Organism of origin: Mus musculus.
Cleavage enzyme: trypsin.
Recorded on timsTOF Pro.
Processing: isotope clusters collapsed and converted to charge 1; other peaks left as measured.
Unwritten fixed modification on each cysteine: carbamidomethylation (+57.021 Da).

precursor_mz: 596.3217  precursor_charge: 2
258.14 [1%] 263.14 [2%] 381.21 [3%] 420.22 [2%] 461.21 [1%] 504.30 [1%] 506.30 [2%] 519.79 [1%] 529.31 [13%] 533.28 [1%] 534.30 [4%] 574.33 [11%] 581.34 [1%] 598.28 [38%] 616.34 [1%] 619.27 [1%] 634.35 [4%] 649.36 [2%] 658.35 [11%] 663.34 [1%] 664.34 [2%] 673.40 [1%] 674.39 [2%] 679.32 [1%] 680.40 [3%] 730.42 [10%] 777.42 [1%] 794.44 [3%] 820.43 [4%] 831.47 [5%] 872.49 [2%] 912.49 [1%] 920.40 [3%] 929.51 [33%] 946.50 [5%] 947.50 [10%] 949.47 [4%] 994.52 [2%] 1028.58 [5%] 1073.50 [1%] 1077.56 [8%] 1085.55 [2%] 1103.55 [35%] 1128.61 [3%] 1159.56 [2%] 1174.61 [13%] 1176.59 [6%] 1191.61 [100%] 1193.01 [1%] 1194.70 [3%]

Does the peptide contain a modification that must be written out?
Yes, it carries hydroxyisobutyrylation on K4.

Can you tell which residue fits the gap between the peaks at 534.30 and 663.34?
A difference of 129.04 is observed; it matches glutamate (E), residue mass 129.04.

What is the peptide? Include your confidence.
YVGK[hydroxyisobutyryl]EPSGLR
Posterior probability: 0.90

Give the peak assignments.
- 263.14: b2
- 506.30: a4
- 529.31: y5
- 534.30: b4
- 658.35: y6
- 663.34: b5
- 872.49: y7
- 912.49: y8-NH3
- 929.51: y8
- 1028.58: y9

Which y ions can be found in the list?
y5, y6, y7, y8 and y9.

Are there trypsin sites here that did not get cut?
It has none.

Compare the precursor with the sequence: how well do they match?
With a calculated m/z of 596.3220, the error comes to -0.6 ppm.